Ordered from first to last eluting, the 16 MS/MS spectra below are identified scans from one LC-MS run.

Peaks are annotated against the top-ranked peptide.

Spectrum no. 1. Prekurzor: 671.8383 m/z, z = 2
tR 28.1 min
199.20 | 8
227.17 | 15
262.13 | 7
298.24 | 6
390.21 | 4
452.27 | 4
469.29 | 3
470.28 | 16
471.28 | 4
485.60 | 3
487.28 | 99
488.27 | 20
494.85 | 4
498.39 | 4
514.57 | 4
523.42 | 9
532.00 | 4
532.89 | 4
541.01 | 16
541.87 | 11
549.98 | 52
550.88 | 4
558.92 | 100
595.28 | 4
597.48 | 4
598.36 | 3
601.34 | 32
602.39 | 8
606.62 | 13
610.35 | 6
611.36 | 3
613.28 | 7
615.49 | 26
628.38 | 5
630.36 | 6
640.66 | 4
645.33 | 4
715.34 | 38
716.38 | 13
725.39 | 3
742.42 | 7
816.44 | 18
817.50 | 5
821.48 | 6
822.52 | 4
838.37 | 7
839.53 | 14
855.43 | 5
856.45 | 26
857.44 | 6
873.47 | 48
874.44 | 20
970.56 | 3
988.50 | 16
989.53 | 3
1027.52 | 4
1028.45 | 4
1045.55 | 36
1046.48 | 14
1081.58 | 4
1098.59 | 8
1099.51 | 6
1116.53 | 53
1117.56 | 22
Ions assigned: 262.13 y2 +SR; 390.21 y3 +Q; 487.28 y4 +P; 601.34 y5 +N; 715.34 y6 +N; 816.44 y7 +T; 873.47 y8 +G; 988.50 y9 +D; 494.85 y9(2+); 1045.55 y10 +G; 523.42 y10(2+); 1116.53 y11 +A; 558.92 y11(2+); 615.49 y12(2+) +L; 227.17 b2 +IL; 298.24 b3 +A; 470.28 b5 +GD; 628.38 b7 +GT; 742.42 b8 +N; 856.45 b9 +N; 1081.58 b11 +PQ; 469.29 y4-18; 855.43 y8-18; 970.56 y9-18; 1027.52 y10-18; 1028.45 y10-17; 1098.59 y11-18; 549.98 y11-18(2+); 452.27 b5-18; 610.35 b7-18; 725.39 b8-17; 838.37 b9-18; 199.20 a2; 471.28 b5 M+1; 488.27 y4 M+1; 602.39 y5 M+1; 611.36 b7-18 M+1; 716.38 y6 M+1; 817.50 y7 M+1; 857.44 b9 M+1; 874.44 y8 M+1; 989.53 y9 M+1; 1046.48 y10 M+1; 1117.56 y11 M+1
Top hit: ILAGDGTNNPQSR
Confidence: firm
Monoisotopic mass: 1341.6637 Da
Intensity explained: 86%
Bond coverage: 11 of 12
Organism: Mesomycoplasma hyopneumoniae
Measured neutral mass: 1341.662 Da

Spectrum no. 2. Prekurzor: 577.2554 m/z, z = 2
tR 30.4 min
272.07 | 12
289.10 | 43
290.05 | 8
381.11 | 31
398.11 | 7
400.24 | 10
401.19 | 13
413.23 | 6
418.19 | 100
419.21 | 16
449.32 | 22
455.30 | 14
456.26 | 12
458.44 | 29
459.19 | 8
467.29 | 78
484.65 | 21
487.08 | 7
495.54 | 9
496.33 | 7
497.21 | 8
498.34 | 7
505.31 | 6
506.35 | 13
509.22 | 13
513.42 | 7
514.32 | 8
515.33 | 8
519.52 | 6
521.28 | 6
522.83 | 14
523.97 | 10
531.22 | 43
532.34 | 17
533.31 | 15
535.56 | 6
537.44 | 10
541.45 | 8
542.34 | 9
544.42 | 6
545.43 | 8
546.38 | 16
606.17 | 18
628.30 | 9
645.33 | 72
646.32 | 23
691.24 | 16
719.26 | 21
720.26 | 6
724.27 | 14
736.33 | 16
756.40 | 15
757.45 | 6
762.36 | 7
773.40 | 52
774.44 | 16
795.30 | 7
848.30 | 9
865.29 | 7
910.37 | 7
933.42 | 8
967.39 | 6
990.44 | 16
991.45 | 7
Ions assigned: 289.10 y2 +NR; 418.19 y3 +E; 531.22 y4 +I; 645.33 y5 +N; 773.40 y6 +Q; 933.42 y7 +C(cam); 467.29 y7(2+); 990.44 y8 +G; 381.11 b3 +YGC(cam); 509.22 b4 +Q; 736.33 b6 +NI; 865.29 b7 +E; 401.19 y3-17; 513.42 y4-18; 628.30 y5-17; 756.40 y6-17; 606.17 b5-17; 719.26 b6-17; 848.30 b7-17; 419.21 y3 M+1; 532.34 y4 M+1; 646.32 y5 M+1; 720.26 b6-17 M+1; 757.45 y6-17 M+1; 774.44 y6 M+1; 991.45 y8 M+1
Top hit: YGC(cam)QNIENR
Confidence: firm
Monoisotopic mass: 1152.4982 Da
Intensity explained: 63%
Bond coverage: 7 of 8
Organism: Mesomycoplasma hyopneumoniae
Measured neutral mass: 1152.496 Da

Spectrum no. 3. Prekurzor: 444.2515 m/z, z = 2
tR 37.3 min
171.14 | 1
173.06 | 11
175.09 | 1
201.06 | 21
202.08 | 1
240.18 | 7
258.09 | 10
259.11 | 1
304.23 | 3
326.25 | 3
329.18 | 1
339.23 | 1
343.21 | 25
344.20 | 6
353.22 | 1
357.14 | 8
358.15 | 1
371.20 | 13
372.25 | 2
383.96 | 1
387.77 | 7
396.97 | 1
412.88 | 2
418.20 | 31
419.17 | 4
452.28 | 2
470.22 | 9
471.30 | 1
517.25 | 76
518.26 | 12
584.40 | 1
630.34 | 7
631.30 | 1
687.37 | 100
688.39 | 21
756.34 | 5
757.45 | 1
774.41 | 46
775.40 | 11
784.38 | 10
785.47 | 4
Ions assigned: 175.09 y1 +R; 304.23 y2 +E; 418.20 y3 +N; 517.25 y4 +V; 630.34 y5 +L; 687.37 y6 +G; 774.41 y7 +S; 387.77 y7(2+); 201.06 b2 +IS; 258.09 b3 +G; 371.20 b4 +L; 470.22 b5 +V; 756.34 y7-18; 240.18 b3-18; 173.06 a2; 343.21 a4; 372.25 b4 M+1; 419.17 y3 M+1; 471.30 b5 M+1; 518.26 y4 M+1; 631.30 y5 M+1; 688.39 y6 M+1; 775.40 y7 M+1
Top hit: ISGLVNER
Confidence: firm
Monoisotopic mass: 886.4872 Da
Intensity explained: 90%
Bond coverage: 7 of 7
Organism: Mesomycoplasma hyopneumoniae
Measured neutral mass: 886.488 Da

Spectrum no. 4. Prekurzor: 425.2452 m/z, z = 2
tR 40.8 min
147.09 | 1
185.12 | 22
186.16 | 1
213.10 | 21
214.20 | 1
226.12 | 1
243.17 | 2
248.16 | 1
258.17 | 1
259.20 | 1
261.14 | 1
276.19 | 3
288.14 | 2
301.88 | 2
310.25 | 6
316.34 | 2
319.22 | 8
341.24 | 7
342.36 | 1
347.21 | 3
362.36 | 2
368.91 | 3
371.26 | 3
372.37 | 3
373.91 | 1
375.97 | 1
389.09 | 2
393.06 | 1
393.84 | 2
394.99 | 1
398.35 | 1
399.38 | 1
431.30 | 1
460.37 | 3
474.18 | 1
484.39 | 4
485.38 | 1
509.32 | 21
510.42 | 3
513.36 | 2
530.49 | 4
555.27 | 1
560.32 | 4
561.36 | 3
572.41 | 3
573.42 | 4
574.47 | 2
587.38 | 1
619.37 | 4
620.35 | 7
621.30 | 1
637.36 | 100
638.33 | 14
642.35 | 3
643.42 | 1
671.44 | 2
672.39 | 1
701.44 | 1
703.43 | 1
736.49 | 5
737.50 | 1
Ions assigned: 362.36 y3 +NTK; 509.32 y4 +F; 637.36 y5 +Q; 319.22 y5(2+); 736.49 y6 +V; 368.91 y6(2+); 213.10 b2 +LV; 341.24 b3 +Q; 619.37 y5-18; 620.35 y5-17; 185.12 a2; 460.37 a4; 510.42 y4 M+1; 621.30 y5-17 M+1; 638.33 y5 M+1; 737.50 y6 M+1
Top hit: LVQFNTK
Confidence: firm
Monoisotopic mass: 848.4756 Da
Intensity explained: 72%
Bond coverage: 4 of 6
Organism: Mesomycoplasma hyopneumoniae
Measured neutral mass: 848.476 Da

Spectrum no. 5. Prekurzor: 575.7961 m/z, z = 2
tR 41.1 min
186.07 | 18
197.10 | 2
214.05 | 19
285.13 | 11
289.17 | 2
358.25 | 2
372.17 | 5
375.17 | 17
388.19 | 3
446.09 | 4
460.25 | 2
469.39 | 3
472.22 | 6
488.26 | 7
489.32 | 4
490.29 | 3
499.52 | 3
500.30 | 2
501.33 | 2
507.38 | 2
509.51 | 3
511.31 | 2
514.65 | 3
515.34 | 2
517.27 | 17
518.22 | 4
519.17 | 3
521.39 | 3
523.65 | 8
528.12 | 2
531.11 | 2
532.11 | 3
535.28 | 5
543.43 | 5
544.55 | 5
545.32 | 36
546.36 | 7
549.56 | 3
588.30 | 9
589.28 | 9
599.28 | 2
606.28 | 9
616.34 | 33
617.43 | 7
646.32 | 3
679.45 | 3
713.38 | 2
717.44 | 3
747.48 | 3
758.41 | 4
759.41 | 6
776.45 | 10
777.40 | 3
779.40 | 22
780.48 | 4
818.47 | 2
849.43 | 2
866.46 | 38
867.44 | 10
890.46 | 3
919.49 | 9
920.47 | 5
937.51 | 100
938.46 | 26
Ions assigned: 375.17 y3 +NNK; 488.26 y4 +I; 545.32 y5 +G; 616.34 y6 +A; 779.40 y7 +Y; 866.46 y8 +S; 937.51 y9 +A; 214.05 b2 +NV; 285.13 b3 +A; 372.17 b4 +S; 535.28 b5 +Y; 606.28 b6 +A; 776.45 b8 +GI; 890.46 b9 +N; 358.25 y3-17; 599.28 y6-17; 849.43 y8-17; 919.49 y9-18; 197.10 b2-17; 517.27 b5-18; 588.30 b6-18; 589.28 b6-17; 646.32 b7-17; 758.41 b8-18; 759.41 b8-17; 186.07 a2; 546.36 y5 M+1; 617.43 y6 M+1; 777.40 b8 M+1; 780.48 y7 M+1; 867.44 y8 M+1; 938.46 y9 M+1
Top hit: NVASYAGINNK
Confidence: firm
Monoisotopic mass: 1149.5778 Da
Intensity explained: 82%
Bond coverage: 8 of 10
Organism: Mesomycoplasma hyopneumoniae
Measured neutral mass: 1149.578 Da

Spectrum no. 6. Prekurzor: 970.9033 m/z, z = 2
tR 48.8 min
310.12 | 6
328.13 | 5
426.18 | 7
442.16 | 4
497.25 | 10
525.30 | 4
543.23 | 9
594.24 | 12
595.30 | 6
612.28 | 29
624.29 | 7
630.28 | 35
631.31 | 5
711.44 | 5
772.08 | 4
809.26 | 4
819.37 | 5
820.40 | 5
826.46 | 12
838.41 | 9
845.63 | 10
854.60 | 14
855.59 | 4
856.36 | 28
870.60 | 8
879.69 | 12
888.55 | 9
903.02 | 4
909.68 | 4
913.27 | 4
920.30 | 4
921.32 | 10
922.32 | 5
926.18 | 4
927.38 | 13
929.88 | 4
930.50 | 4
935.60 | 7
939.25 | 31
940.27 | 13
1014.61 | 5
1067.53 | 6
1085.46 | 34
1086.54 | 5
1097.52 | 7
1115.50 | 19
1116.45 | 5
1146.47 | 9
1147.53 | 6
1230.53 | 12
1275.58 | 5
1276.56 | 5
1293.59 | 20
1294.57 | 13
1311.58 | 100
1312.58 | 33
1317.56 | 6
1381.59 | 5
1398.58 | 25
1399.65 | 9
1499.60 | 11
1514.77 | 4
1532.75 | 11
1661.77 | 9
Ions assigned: 624.29 y5; 711.44 y6 +S; 826.46 y7 +D; 927.38 y8 +T; 1085.46 y10 +TG; 1311.58 y12 +PE; 1398.58 y13 +S; 1499.60 y14 +T; 442.16 b4; 543.23 b5 +T; 630.28 b6 +S; 856.36 b8 +PE; 1014.61 b10 +TG; 1115.50 b11 +T; 1230.53 b12 +D; 1317.56 b13 +S; 1532.75 b15 +SQ; 1661.77 b16 +E; 809.26 y7-17; 1067.53 y10-18; 1293.59 y12-18; 1381.59 y13-17; 525.30 b5-18; 612.28 b6-18; 838.41 b8-18; 1097.52 b11-18; 1514.77 b15-18; 631.31 b6 M+1; 1086.54 y10 M+1; 1116.45 b11 M+1; 1312.58 y12 M+1; 1399.65 y13 M+1
Top hit: SQPETSPETGTDSSQENF
Confidence: firm
Monoisotopic mass: 1939.7919 Da
Intensity explained: 66%
Bond coverage: 10 of 17
Organism: Mesomycoplasma hyopneumoniae
Measured neutral mass: 1939.792 Da

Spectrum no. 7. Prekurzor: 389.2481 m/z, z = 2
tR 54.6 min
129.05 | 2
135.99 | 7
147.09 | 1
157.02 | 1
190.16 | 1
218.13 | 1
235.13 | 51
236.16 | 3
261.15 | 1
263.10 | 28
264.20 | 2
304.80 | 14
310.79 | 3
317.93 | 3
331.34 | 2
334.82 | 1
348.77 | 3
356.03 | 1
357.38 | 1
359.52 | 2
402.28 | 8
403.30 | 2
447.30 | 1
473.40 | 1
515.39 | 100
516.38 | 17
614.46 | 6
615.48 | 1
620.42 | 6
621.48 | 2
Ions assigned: 218.13 y2 +AK; 331.34 y3 +I; 402.28 y4 +A; 515.39 y5 +L; 614.46 y6 +V; 263.10 b2 +YV; 447.30 b4 +LA; 235.13 a2; 403.30 y4 M+1; 516.38 y5 M+1; 615.48 y6 M+1
Top hit: YVLAIAK
Confidence: firm
Monoisotopic mass: 776.4796 Da
Intensity explained: 79%
Bond coverage: 5 of 6
Organism: Mesomycoplasma hyopneumoniae
Measured neutral mass: 776.482 Da

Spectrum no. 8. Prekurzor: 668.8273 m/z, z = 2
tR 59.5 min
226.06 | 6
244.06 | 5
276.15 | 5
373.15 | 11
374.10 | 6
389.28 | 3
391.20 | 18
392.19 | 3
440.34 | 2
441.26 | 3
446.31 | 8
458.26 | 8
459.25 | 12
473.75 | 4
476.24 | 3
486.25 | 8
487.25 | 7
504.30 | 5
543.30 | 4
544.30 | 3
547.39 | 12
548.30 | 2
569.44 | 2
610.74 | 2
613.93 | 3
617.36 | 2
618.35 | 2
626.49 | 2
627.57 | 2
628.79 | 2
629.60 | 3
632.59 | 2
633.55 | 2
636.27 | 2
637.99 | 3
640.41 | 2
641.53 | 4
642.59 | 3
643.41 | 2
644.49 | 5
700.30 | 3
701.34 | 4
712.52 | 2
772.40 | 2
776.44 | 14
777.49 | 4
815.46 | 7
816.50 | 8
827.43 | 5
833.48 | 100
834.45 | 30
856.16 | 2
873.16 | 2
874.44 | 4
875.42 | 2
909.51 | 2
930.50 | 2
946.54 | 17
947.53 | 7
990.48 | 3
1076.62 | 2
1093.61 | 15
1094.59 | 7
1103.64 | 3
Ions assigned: 276.15 y2 +TR; 389.28 y3 +L; 446.31 y4 +G; 547.39 y5 +T; 776.44 y7 +DN; 833.48 y8 +G; 946.54 y9 +I; 473.75 y9(2+); 1093.61 y10 +F; 244.06 b2 +QD; 391.20 b3 +F; 504.30 b4 +I; 815.46 y8-18; 816.50 y8-17; 1076.62 y10-17; 226.06 b2-18; 373.15 b3-18; 486.25 b4-18; 543.30 b5-18; 772.40 b7-18; 874.44 b8-17; 930.50 b9-18; 476.24 a4; 392.19 b3 M+1; 548.30 y5 M+1; 777.49 y7 M+1; 834.45 y8 M+1; 875.42 b8-17 M+1; 947.53 y9 M+1; 1094.59 y10 M+1
Top hit: QDFIGDNTGLTR
Confidence: firm
Monoisotopic mass: 1335.6419 Da
Intensity explained: 74%
Bond coverage: 8 of 11
Organism: Mesomycoplasma hyopneumoniae
Measured neutral mass: 1335.640 Da

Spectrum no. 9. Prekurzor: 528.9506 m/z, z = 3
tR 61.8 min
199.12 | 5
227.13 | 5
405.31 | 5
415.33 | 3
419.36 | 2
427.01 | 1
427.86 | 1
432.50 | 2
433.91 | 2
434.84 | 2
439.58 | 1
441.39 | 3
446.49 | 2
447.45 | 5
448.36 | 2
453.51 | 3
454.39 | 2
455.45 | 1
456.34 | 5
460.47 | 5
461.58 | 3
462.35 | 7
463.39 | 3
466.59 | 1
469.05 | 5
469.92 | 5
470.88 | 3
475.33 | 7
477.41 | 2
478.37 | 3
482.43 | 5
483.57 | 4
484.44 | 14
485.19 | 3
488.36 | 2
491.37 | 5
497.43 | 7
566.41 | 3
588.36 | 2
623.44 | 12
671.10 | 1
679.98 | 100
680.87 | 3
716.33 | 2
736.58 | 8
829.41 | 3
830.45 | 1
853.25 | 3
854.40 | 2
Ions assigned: 566.41 y11(2+); 623.44 y12(2+) +N; 679.98 y13(2+) +I; 736.58 y14(2+) +I; 227.13 b2 +II; 199.12 a2
Top hit: IIINAAGHYADEIGK
Confidence: firm
Monoisotopic mass: 1583.8308 Da
Intensity explained: 49%
Bond coverage: 4 of 14
Organism: Mesomycoplasma hyopneumoniae
Measured neutral mass: 1583.830 Da

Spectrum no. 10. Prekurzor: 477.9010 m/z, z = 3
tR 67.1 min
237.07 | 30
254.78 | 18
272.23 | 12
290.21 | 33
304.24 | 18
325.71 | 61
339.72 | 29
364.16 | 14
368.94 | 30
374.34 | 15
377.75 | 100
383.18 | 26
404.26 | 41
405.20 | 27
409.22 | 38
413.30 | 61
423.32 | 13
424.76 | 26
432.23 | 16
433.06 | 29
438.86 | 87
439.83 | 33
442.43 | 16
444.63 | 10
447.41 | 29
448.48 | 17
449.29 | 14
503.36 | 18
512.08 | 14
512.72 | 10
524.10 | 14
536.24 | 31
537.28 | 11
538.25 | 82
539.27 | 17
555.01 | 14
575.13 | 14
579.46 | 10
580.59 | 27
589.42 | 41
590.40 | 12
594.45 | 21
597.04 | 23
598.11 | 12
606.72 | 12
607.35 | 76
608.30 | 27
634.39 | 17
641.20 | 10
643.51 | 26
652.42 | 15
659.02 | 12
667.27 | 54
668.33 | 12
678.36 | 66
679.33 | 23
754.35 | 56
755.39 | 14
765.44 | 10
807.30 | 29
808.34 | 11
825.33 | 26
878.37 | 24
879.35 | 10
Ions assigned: 409.22 y3 +FDK; 538.25 y4 +E; 667.27 y5 +E; 754.35 y6 +S; 377.75 y6(2+); 825.33 y7 +A; 413.30 y7(2+); 237.07 b2 +VH; 536.24 b4 +WL; 607.35 b5 +A; 304.24 b5(2+); 678.36 b6 +A; 339.72 b6(2+); 765.44 b7 +S; 383.18 b7(2+); 512.72 b9(2+) +EE; 643.51 b11(2+) +FD; 374.34 b7-18(2+); 503.36 b9-18(2+); 634.39 b11-18(2+); 537.28 b4 M+1; 539.27 y4 M+1; 608.30 b5 M+1; 668.33 y5 M+1; 679.33 b6 M+1; 755.39 y6 M+1
Top hit: VHWLAASEEFDK
Confidence: firm
Monoisotopic mass: 1430.6830 Da
Intensity explained: 51%
Bond coverage: 8 of 11
Organism: Mesomycoplasma hyopneumoniae
Measured neutral mass: 1430.681 Da

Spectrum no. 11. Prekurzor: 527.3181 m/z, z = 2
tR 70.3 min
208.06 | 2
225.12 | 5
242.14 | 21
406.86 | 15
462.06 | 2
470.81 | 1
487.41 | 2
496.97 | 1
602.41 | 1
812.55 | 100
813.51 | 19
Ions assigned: 812.55 y7; 406.86 y7(2+); 242.14 b2 +IQ; 225.12 b2-17; 813.51 y7 M+1
Top hit: IQPLDLNIK
Confidence: firm
Monoisotopic mass: 1052.6230 Da
Intensity explained: 94%
Bond coverage: 1 of 8
Organism: Mesomycoplasma hyopneumoniae
Measured neutral mass: 1052.622 Da

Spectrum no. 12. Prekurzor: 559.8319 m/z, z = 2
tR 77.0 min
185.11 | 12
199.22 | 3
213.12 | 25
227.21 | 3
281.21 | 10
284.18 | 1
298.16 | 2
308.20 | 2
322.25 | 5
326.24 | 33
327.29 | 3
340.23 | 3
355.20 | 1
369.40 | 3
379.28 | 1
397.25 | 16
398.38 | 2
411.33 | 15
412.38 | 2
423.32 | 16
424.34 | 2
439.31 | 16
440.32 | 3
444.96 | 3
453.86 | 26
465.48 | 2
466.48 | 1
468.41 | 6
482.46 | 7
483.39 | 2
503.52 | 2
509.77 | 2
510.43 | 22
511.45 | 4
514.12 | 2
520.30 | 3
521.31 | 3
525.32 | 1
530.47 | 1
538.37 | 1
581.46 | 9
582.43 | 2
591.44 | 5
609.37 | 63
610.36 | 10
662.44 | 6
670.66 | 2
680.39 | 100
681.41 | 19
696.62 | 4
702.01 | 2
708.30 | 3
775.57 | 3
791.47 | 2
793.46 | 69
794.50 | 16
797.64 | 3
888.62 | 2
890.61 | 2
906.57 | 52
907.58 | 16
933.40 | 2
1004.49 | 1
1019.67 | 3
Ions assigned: 322.25 y2 +FR; 423.32 y3 +T; 609.37 y5 +AD; 680.39 y6 +A; 793.46 y7 +I; 397.25 y7(2+); 906.57 y8 +I; 453.86 y8(2+); 1019.67 y9 +L; 213.12 b2 +VL; 326.24 b3 +I; 439.31 b4 +I; 510.43 b5 +A; 581.46 b6 +A; 696.62 b7 +D; 797.64 b8 +T; 520.30 y4-18; 591.44 y5-18; 662.44 y6-18; 775.57 y7-18; 185.11 a2; 298.16 a3; 411.33 a4; 482.46 a5; 424.34 y3 M+1; 440.32 b4 M+1; 511.45 b5 M+1; 582.43 b6 M+1; 610.36 y5 M+1; 681.41 y6 M+1; 794.50 y7 M+1; 907.58 y8 M+1
Top hit: VLIIAADTFR
Confidence: firm
Monoisotopic mass: 1117.6495 Da
Intensity explained: 89%
Bond coverage: 8 of 9
Organism: Mesomycoplasma hyopneumoniae
Measured neutral mass: 1117.649 Da

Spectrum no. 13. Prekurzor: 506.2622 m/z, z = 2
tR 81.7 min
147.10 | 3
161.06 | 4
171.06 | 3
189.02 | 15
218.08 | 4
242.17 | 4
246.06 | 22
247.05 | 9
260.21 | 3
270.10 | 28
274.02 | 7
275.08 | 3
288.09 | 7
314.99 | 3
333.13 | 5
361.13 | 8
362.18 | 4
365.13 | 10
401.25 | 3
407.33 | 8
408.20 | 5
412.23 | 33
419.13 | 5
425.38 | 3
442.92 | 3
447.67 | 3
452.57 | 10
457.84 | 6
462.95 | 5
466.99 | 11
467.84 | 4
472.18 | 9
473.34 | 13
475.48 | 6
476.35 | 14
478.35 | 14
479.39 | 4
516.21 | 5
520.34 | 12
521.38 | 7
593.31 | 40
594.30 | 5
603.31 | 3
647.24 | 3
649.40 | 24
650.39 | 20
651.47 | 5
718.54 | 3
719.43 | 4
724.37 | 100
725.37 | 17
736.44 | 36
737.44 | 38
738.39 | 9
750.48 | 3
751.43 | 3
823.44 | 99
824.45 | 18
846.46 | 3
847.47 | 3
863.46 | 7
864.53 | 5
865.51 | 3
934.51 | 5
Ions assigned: 147.10 y1 +K; 218.08 y2 +A; 365.13 y3 +F; 478.35 y4 +L; 593.31 y5 +D; 724.37 y6 +M; 823.44 y7 +V; 412.23 y7(2+); 189.02 b2 +ST; 288.09 b3 +V; 419.13 b4 +M; 647.24 b6 +DL; 171.06 b2-18; 270.10 b3-18; 401.25 b4-18; 516.21 b5-18; 161.06 a2; 260.21 a3; 479.39 y4 M+1; 594.30 y5 M+1; 725.37 y6 M+1; 824.45 y7 M+1
Top hit: STVMDLFAK
Confidence: firm
Monoisotopic mass: 1010.5107 Da
Intensity explained: 54%
Bond coverage: 7 of 8
Organism: Mesomycoplasma hyopneumoniae
Measured neutral mass: 1010.510 Da

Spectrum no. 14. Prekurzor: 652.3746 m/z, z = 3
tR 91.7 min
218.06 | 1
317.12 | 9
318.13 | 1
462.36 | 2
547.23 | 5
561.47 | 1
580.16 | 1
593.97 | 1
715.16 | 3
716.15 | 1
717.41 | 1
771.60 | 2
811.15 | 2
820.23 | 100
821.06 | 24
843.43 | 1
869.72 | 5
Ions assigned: 715.16 y13(2+); 820.23 y15(2+) +PL; 547.23 y15(3+); 869.72 y16(2+) +V; 317.12 b3 +C(cam)GV
Top hit: C(cam)GVPLIEIVTRPVISSSK
Confidence: good
Monoisotopic mass: 1954.0921 Da
Intensity explained: 76%
Bond coverage: 3 of 17
Organism: Mesomycoplasma hyopneumoniae
Measured neutral mass: 1954.102 Da

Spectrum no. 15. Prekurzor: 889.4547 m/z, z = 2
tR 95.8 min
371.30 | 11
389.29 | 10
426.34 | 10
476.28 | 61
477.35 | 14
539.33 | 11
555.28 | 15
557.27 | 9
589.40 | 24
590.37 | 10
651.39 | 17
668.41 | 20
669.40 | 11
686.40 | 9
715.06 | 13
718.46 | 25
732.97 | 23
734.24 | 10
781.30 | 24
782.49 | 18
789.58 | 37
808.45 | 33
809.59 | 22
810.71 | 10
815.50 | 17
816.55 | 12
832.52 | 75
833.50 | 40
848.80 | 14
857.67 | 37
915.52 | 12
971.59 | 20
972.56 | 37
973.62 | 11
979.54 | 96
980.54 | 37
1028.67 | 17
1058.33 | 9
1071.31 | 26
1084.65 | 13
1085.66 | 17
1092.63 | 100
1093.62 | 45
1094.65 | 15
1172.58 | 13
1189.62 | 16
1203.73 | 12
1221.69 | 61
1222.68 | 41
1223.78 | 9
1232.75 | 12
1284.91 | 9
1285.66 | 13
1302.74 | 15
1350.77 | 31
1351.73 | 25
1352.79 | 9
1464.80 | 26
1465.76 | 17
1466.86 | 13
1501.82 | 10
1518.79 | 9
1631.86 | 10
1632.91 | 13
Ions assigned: 389.29 y3 +EIK; 476.28 y4 +S; 589.40 y5 +L; 718.46 y6 +E; 832.52 y7 +N; 979.54 y8 +M(ox); 1092.63 y9 +L; 1221.69 y10 +E; 1350.77 y11 +E; 1464.80 y12 +N; 732.97 y12(2+); 789.58 y13(2+) +I; 557.27 b5; 686.40 b6 +E; 1189.62 b10; 1302.74 b11 +L; 1518.79 b13 +SE; 1631.86 b14 +I; 371.30 y3-18; 815.50 y7-17; 539.33 b5-18; 668.41 b6-18; 1172.58 b10-17; 1285.66 b11-17; 1501.82 b13-17; 477.35 y4 M+1; 590.37 y5 M+1; 833.50 y7 M+1; 980.54 y8 M+1; 1093.62 y9 M+1; 1222.68 y10 M+1; 1351.73 y11 M+1; 1465.76 y12 M+1
Top hit: LSINEELM(ox)NELSEIK
Confidence: good
Monoisotopic mass: 1776.8815 Da
Intensity explained: 66%
Bond coverage: 13 of 14
Organism: Mesomycoplasma hyopneumoniae
Measured neutral mass: 1776.895 Da

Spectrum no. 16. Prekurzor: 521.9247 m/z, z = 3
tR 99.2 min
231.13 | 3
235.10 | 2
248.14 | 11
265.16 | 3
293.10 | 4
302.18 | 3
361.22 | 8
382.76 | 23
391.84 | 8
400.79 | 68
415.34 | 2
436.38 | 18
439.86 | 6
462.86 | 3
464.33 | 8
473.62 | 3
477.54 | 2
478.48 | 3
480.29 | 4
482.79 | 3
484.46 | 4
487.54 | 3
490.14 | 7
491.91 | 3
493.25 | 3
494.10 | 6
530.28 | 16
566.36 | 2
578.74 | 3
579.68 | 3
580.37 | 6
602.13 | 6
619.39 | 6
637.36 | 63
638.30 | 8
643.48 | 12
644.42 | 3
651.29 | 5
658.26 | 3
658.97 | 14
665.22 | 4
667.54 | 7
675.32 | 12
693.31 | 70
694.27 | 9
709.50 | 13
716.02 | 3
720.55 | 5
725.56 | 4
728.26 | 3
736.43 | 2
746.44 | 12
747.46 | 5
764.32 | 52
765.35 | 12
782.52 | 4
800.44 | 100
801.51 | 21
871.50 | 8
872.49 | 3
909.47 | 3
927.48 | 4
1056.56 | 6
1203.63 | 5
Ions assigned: 248.14 y2 +TK; 361.22 y3 +L; 637.36 y5 +EF; 800.44 y6 +Y; 400.79 y6(2+); 871.50 y7 +A; 436.38 y7(2+); 667.54 y11(2+); 302.18 b3 +TEA; 415.34 b4 +I; 530.28 b5 +D; 693.31 b6 +Y; 764.32 b7 +A; 382.76 b7(2+); 927.48 b8 +Y; 464.33 b8(2+); 1056.56 b9 +E; 1203.63 b10 +F; 658.97 b11(2+) +L; 709.50 b12(2+) +T; 619.39 y5-18; 675.32 b6-18; 638.30 y5 M+1; 694.27 b6 M+1; 765.35 b7 M+1; 801.51 y6 M+1; 872.49 y7 M+1
Top hit: TEAIDYAYEFLTK
Confidence: firm
Monoisotopic mass: 1562.7504 Da
Intensity explained: 78%
Bond coverage: 11 of 12
Organism: Mesomycoplasma hyopneumoniae
Measured neutral mass: 1562.752 Da

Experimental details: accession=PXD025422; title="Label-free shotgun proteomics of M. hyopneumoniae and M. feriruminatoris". Species listed for the study: Mesomycoplasma hyopneumoniae 232 and Mycoplasma feriruminatoris. Recorded for this sample: strain: 232; material: cells; medium: Hayflick medium without glucose with 0.5% sodium pyruvate; time: 48 h growth. Proteins were subjected to digestion with trypsin. The spectra come from LTQ Orbitrap Velos, and fragmentation was by CID. Fragment masses are of low resolution, good to about 0.5 m/z.